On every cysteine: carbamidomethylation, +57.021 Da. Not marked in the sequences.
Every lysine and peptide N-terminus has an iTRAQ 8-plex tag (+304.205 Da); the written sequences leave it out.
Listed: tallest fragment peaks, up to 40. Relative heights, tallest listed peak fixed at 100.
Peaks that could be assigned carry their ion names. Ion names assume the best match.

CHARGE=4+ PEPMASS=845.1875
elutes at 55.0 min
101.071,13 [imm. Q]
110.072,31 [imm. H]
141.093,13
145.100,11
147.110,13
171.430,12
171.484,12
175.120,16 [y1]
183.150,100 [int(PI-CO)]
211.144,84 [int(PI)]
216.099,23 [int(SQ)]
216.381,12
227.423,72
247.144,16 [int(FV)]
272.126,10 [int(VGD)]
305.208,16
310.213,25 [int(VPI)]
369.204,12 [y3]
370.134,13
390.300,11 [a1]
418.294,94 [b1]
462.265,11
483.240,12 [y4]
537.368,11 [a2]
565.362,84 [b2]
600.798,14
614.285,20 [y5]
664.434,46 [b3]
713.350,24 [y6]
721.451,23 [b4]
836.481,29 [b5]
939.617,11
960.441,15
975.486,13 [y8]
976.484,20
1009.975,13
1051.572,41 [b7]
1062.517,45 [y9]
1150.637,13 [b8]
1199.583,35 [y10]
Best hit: IFVGDSQVPIVFENTDLHSYVVMNHGR [99%]
Mods: only the fixed ones
Chemical formula: C145[13C]7H233N40[15N]O44S
Share of listed intensity explained: 76%
Bonds covered: 15 of 26
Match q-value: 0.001
Measured neutral mass: 3376.721 Da
Stretches of unproven order: S6-Q7, P9-L17, Y20-V21, H25-G26

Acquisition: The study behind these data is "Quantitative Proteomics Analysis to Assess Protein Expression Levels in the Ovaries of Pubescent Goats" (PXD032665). The analysed material came from Capra hircus. Sample conditions: strain: Anhui white goat; material: ovary; itraq mix: prepubertal and pubertal ovaries. Proteins were subjected to digestion with trypsin. Mass spectrometer: Q Exactive HF.